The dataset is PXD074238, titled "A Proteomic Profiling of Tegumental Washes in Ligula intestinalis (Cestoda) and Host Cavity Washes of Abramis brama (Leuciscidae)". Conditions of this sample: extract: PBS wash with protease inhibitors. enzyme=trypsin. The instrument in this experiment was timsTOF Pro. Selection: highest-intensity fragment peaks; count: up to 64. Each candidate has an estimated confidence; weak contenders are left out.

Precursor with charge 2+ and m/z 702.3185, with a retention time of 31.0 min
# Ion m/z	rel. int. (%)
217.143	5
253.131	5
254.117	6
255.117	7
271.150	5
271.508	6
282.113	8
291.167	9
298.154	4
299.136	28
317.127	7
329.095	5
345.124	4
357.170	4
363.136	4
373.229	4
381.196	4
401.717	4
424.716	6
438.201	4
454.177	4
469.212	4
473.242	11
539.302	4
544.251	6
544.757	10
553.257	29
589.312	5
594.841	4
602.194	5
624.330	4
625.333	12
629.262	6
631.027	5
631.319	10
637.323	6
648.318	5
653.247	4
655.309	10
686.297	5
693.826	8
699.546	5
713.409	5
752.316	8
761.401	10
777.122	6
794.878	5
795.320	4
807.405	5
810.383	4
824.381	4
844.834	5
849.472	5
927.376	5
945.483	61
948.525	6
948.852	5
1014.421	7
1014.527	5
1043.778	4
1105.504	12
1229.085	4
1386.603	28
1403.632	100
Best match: [Formyl]-NGVC[Carbamidomethyl]PSHFSVGSK 80%
Measured neutral mass: 1402.622 Da
Identified fragments: 291.167 -> y_3, 624.330 -> y_6, 761.401 -> y_7, 381.196 -> y_7^2, 424.716 -> y_8^2, 945.483 -> y_9, 473.242 -> y_9^2, 1105.504 -> y_10, 553.257 -> y_10^2, 299.136 -> b_3, 927.376 -> b_8, 1014.421 -> b_9, 629.262 -> b_12^2, 544.251 -> y_10-H2O^2, 282.113 -> b_3-NH3, 1403.632 -> parent, 317.127 -> int GVC[Carbamidomethyl], 345.124 -> int C[Carbamidomethyl]PS